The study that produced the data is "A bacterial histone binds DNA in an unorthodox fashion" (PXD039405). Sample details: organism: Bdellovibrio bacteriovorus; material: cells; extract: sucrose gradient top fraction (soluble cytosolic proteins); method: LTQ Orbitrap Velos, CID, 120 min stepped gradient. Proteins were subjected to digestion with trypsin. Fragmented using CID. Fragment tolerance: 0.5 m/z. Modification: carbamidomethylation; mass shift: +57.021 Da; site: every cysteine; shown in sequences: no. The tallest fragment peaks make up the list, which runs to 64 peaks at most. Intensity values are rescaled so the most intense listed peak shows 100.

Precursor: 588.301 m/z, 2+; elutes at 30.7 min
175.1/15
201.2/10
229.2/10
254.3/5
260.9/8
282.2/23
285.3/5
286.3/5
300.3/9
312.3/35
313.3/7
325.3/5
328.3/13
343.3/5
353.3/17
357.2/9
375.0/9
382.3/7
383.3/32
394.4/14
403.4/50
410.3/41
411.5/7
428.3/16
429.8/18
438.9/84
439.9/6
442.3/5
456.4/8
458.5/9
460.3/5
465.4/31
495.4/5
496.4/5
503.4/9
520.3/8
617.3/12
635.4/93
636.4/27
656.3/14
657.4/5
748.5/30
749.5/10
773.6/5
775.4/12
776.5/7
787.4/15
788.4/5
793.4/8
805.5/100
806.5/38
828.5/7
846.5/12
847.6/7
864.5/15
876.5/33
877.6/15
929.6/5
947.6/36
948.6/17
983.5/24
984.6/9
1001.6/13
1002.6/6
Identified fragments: 175.1 = y1, 312.3 = y2, 383.3 = y3, 520.3 = y4, 635.4 = y5, 748.5 = y6, 375.0 = y6^2, 805.5 = y7, 403.4 = y7^2, 876.5 = y8, 438.9 = y8^2, 947.6 = y9, 229.2 = b2, 300.3 = b3, 428.3 = b5, 656.3 = b7, 793.4 = b8, 864.5 = b9, 1001.6 = b10, 503.4 = y4-NH3, 787.4 = y7-H2O, 394.4 = y7-H2O^2, 929.6 = y9-H2O, 282.2 = b3-H2O, 353.3 = b4-H2O, 410.3 = b5-H2O, 775.4 = b8-H2O, 846.5 = b9-H2O, 983.5 = b10-H2O, 201.2 = a2, 343.3 = a4, 411.5 = b5-H2O isotope, 636.4 = y5 isotope, 657.4 = b7 isotope, 749.5 = y6 isotope, 776.5 = b8-H2O isotope, 806.5 = y7 isotope, 847.6 = b9-H2O isotope, 877.6 = y8 isotope, 948.6 = y9 isotope, 984.6 = b10-H2O isotope, 1002.6 = b10 isotope
Interpretation: EVAAGLDHAHR
Posterior probability: 99%
Modifications: none | Elemental formula: C49H78N18O16 | Calculated mass: 1174.5843 Da | Intensity explained: 83% | Cleavages seen: 9 of 10